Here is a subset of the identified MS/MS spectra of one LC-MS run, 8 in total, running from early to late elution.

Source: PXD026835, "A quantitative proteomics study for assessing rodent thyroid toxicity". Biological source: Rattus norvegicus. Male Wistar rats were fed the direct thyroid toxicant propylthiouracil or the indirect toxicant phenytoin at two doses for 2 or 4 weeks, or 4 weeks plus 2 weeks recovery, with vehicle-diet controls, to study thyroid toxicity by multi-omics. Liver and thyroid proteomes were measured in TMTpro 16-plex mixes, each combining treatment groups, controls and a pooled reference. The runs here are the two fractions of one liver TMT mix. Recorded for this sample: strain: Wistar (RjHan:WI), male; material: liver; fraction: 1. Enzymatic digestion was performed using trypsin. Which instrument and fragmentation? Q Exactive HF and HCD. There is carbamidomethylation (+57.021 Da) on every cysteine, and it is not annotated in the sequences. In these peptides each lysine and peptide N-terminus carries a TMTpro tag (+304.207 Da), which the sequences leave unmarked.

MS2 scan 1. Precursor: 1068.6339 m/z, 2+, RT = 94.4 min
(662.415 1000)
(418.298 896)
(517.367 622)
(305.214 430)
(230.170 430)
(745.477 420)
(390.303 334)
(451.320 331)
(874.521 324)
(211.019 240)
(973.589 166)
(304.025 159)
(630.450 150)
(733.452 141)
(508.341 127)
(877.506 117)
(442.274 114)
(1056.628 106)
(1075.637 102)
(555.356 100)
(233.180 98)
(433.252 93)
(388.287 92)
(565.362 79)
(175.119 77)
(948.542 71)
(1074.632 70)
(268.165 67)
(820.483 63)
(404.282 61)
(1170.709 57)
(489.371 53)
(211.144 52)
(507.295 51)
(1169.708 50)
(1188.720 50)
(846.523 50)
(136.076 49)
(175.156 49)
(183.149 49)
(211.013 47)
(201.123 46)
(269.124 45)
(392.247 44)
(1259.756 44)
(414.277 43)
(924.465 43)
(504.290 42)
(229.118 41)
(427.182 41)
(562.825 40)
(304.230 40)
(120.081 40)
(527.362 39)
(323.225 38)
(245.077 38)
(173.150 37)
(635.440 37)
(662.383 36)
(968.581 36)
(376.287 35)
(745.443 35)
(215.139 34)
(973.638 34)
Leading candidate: LVLDEVTLAGSAPGGK isolated at M+1 - 99%
Assignments: internal VT = 201.123, internal TL = 215.139, internal LD = 229.118, internal DE = 245.077, intact tag = 305.214, a1 = 390.303, b1 = 418.298, y1 = 451.320, a2 = 489.371, y2 = 508.341, b2 = 517.367, y3 = 565.362, b3 = 630.450, y4 = 662.415, y5 = 733.452, b4 = 745.477, y6 = 820.483, a5 = 846.523, b5 = 874.521, y7 = 877.506, y8 = 948.542, b6 = 973.589, b7-H2O = 1056.628, b7 = 1074.632, b7 M+1 = 1075.637, b8-H2O = 1169.708, b8-H2O M+1 = 1170.709

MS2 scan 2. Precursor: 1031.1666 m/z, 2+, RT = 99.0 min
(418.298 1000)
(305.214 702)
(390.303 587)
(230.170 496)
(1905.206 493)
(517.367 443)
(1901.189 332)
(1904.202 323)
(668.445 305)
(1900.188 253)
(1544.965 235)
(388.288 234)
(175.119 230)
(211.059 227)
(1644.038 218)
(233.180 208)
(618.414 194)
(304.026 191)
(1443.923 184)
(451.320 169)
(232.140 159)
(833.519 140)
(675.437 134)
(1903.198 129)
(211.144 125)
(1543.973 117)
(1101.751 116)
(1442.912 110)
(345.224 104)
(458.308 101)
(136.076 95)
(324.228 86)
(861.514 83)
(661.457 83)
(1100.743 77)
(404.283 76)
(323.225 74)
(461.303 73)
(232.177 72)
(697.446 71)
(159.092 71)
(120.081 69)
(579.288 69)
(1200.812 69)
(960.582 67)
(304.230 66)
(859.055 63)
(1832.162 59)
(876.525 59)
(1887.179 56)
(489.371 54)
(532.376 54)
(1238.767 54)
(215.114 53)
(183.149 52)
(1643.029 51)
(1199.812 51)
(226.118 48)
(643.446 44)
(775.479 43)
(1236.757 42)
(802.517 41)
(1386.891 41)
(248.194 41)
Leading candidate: LVTGWVKPIIIGR isolated at M+1 - 99%
Assignments: W immonium = 159.092, y1 = 175.119, y2-NH3 = 215.114, y2 = 232.140, intact tag = 305.214, internal PII = 324.228, y3 = 345.224, a1 = 390.303, b1 = 418.298, y4 = 458.308, a2 = 489.371, b2 = 517.367, b3 = 618.414, internal KPI = 643.446, y6 = 668.445, b4 = 675.437, internal GWVK = 775.479, a5 = 833.519, b5 = 861.514, b6 = 960.582, y7 = 1100.743, y7 M+1 = 1101.751, y8 = 1199.812, y8 M+1 = 1200.812, y10 = 1442.912, y10 M+1 = 1443.923, y11 = 1543.973, y11 M+1 = 1544.965, y12 = 1643.029, y12 M+1 = 1644.038

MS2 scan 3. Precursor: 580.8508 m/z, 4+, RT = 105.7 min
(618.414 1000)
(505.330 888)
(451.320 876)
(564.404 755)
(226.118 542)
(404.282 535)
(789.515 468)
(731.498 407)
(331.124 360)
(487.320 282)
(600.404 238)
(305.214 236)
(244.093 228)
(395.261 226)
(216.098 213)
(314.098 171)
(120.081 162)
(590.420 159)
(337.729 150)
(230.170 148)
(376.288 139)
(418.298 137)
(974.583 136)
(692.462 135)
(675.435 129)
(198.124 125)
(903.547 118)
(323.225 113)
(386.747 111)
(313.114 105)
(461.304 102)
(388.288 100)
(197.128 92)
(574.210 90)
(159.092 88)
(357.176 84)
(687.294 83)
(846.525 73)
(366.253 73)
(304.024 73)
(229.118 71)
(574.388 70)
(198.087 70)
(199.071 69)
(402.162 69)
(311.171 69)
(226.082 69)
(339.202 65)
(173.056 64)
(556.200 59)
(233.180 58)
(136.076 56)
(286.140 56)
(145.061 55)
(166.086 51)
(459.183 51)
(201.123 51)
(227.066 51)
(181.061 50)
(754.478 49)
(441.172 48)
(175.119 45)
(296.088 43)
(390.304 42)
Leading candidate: VTILN[+0.9840]GASQDLIPQLK isolated at M+1 - 90%
Assignments: internal N[+0.9840]G-CO = 145.061, internal N[+0.9840]G = 173.056, internal SQ-H2O = 198.087, internal PQ-CO = 198.124, internal LN[+0.9840]-CO = 201.123, internal SQ = 216.098, internal PQ = 226.118, internal LN[+0.9840] = 229.118, internal QD = 244.093, internal LN[+0.9840]G = 286.140, intact tag = 305.214, internal SQD-H2O = 313.114, internal SQD = 331.124, internal IPQ = 339.202, internal QDL = 357.176, a1 = 376.288, y4-NH3^2+ = 386.747, y4^2+ = 395.261, internal ASQD = 402.162, b1 = 404.282, y1 = 451.320, b2-H2O = 487.320, b2 = 505.330, y2 = 564.404, a3 = 590.420, b3-H2O = 600.404, b3 = 618.414, y3-NH3 = 675.435, y3 = 692.462, b4 = 731.498, y4 = 789.515, b5 = 846.525, b6 = 903.547, b7 = 974.583

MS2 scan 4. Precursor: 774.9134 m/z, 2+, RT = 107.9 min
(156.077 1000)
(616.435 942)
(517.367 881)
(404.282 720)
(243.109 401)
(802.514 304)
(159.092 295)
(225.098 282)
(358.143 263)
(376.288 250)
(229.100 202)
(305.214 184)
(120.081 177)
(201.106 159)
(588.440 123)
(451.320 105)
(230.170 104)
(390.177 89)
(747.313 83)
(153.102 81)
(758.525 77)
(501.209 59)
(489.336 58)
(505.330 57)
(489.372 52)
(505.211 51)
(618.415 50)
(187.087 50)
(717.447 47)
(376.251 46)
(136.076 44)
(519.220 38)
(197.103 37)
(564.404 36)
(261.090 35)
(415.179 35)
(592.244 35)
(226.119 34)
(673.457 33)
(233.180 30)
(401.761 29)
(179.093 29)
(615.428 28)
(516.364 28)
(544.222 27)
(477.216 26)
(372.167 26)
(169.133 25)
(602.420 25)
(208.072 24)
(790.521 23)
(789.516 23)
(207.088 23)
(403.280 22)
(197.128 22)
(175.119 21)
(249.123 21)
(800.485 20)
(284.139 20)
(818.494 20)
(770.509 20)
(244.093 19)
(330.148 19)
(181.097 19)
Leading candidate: VLVWPMEFSH - 99%
Assignments: F immonium = 120.081, y1 = 156.077, W immonium = 159.092, internal PM-CO = 201.106, y2-H2O = 225.098, internal PM = 229.100, y2 = 243.109, internal ME = 261.090, internal WP = 284.139, intact tag = 305.214, internal PME = 358.143, y3-H2O = 372.167, a1 = 376.288, y3 = 390.177, b1 = 404.282, internal WPM = 415.179, a2 = 489.372, y4-H2O = 501.209, internal PMEF = 505.211, b2 = 517.367, y4 = 519.220, internal WPME = 544.222, a3 = 588.440, internal PMEFS = 592.244, b3 = 616.435, y6 = 747.313, b4 = 802.514

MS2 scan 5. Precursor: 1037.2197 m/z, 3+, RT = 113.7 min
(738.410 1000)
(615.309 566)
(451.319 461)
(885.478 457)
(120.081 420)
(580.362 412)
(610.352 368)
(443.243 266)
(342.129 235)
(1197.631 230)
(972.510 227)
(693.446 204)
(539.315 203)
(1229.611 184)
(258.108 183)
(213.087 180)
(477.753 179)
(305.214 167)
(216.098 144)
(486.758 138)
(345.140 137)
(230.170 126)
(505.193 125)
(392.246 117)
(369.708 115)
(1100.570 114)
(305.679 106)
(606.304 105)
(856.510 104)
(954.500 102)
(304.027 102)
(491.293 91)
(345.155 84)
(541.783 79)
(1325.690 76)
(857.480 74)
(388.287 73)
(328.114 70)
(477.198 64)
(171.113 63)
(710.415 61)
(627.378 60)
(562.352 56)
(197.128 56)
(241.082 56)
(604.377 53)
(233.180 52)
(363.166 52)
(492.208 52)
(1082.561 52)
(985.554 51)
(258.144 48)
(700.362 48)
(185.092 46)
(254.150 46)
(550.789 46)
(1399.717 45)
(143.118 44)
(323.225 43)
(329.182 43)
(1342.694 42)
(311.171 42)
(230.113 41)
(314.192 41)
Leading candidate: SFAQFSQEIGLASLGAPDEYIEK isolated at M+1 - 99%
Assignments: F immonium = 120.081, internal IG-CO = 143.118, internal IG = 171.113, internal PD-CO = 185.092, internal PD = 213.087, internal SQ = 216.098, internal QE-CO = 230.113, internal QE = 258.108, internal SLG = 258.144, intact tag = 305.214, internal GLAS = 329.182, internal PDE = 342.129, internal SQE = 345.140, internal QFS-H2O = 345.155, internal QFS = 363.166, b1 = 392.246, y1 = 451.319, internal FSQE = 492.208, internal PDEY = 505.193, b2 = 539.315, y6-H2O^2+ = 541.783, y6^2+ = 550.789, y2-H2O = 562.352, y2 = 580.362, b3 = 610.352, y3 = 693.446, a4 = 710.415, b4 = 738.410, y4 = 856.510, a5 = 857.480, b5 = 885.478, b6-H2O = 954.500, b6 = 972.510, y5 = 985.554, b7-H2O = 1082.561, b7 = 1100.570, y7 = 1197.631, b8 = 1229.611, y9 = 1325.690, b9 = 1342.694, b10 = 1399.717

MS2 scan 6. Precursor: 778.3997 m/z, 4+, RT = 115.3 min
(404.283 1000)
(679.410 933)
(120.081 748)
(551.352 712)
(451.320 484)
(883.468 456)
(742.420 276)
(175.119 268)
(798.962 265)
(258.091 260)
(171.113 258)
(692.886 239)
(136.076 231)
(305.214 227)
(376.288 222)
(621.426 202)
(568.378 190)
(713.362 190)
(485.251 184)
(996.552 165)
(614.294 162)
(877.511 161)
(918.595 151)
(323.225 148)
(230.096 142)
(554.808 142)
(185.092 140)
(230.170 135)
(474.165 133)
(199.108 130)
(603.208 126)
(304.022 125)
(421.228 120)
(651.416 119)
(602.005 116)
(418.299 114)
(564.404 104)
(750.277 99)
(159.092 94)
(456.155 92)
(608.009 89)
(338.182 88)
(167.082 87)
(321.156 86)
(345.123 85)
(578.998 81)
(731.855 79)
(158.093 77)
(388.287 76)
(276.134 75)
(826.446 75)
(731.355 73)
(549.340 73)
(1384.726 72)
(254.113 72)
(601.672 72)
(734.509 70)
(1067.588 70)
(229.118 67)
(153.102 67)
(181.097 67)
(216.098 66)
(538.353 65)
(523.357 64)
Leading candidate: VFQPTPCSEEFVTTNALGLVEFYR isolated at M+2 - 98%
Assignments: F immonium = 120.081, Y immonium = 136.076, y1-NH3 = 158.093, internal LG = 171.113, y1 = 175.119, internal PT-H2O = 181.097, internal PT = 199.108, internal TN = 216.098, internal VE = 229.118, internal PC-CO = 230.096, internal PC = 258.091, internal FQ = 276.134, intact tag = 305.214, y2-NH3 = 321.156, y2 = 338.182, internal PCS = 345.123, a1 = 376.288, b1 = 404.283, internal PCSE = 474.165, y3 = 485.251, a2 = 523.357, b2 = 551.352, internal PCSEE = 603.208, y4 = 614.294, a3 = 651.416, b3 = 679.410, y5 = 713.362, internal PCSEEF = 750.277, y6 = 826.446, b5 = 877.511, y7 = 883.468, y8 = 996.552, y9 = 1067.588

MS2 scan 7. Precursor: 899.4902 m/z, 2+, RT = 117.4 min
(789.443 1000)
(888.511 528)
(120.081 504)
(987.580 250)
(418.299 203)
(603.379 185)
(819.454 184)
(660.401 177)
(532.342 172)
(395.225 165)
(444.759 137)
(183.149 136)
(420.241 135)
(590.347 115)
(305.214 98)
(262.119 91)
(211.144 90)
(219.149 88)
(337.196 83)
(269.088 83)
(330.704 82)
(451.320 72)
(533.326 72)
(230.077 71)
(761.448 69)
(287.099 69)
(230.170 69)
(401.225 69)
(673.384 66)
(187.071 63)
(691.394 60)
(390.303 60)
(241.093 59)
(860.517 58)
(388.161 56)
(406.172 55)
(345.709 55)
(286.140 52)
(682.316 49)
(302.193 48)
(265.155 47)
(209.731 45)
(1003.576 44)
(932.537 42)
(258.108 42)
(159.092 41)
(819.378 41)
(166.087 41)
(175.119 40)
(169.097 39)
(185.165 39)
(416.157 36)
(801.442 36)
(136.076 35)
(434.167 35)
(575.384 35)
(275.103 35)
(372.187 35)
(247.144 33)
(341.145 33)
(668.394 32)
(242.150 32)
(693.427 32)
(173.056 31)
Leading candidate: LNAGEVVIGDGGFVF - 99%
Assignments: F immonium = 120.081, y1 = 166.087, internal GD = 173.056, internal GE = 187.071, internal GDG = 230.077, y2-H2O = 247.144, internal AGE = 258.108, internal GGF = 262.119, y2 = 265.155, internal GEV = 286.140, internal GDGG = 287.099, intact tag = 305.214, a1 = 390.303, b1 = 418.299, b2 = 532.342, a3 = 575.384, b3 = 603.379, b4 = 660.401, a5 = 761.448, b5 = 789.443, a6 = 860.517, b6 = 888.511, b7 = 987.580

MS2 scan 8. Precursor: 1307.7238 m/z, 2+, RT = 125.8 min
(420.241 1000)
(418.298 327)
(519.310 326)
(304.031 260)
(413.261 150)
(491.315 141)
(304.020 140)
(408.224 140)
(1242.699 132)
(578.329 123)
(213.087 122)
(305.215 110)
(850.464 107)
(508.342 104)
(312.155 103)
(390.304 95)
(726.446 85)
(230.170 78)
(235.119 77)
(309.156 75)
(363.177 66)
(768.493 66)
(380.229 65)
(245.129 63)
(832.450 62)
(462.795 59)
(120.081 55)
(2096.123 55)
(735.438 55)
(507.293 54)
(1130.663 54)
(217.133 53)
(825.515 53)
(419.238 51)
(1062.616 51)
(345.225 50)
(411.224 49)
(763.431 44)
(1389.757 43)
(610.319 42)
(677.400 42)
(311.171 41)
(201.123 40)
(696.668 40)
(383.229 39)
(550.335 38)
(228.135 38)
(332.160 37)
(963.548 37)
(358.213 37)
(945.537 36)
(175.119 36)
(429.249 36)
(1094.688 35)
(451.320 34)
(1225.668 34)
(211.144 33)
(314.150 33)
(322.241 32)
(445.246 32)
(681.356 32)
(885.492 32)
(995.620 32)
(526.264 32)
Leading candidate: DVPFSIVYFPLFANLNQLGR - 99%
Assignments: F immonium = 120.081, y1 = 175.119, intact tag = 305.215, internal PFS-H2O = 314.150, internal PFS = 332.160, y3 = 345.225, internal FPL = 358.213, b1 = 420.241, internal PLFA = 429.249, internal PFSI = 445.246, a2 = 491.315, b2 = 519.310, a4 = 735.438, b4 = 763.431, b5-H2O = 832.450, b5 = 850.464, y8 = 885.492, b6-H2O = 945.537, b6 = 963.548, b7 = 1062.616, b8 = 1225.668, y11 = 1242.699, y12 = 1389.757, y18 = 2096.123